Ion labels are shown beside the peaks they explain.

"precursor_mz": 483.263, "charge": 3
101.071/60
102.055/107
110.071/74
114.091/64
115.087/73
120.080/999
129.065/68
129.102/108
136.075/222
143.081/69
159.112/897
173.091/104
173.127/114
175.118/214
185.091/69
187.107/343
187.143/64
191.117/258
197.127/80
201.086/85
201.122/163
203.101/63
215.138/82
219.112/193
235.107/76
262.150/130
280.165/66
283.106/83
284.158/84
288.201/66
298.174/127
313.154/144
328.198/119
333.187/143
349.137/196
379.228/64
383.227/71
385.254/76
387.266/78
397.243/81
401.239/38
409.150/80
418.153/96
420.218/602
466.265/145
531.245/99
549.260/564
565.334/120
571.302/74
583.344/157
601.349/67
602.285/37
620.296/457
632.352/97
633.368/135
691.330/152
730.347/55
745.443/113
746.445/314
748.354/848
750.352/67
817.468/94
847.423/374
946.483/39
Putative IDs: unidentified

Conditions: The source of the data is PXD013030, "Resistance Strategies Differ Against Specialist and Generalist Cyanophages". Sample conditions: organism: Synechococcus; treatment: cyanophage infection. Proteins were proteolysed with trypsin. Acquisition details: instrument Q Exactive, fragmentation HCD.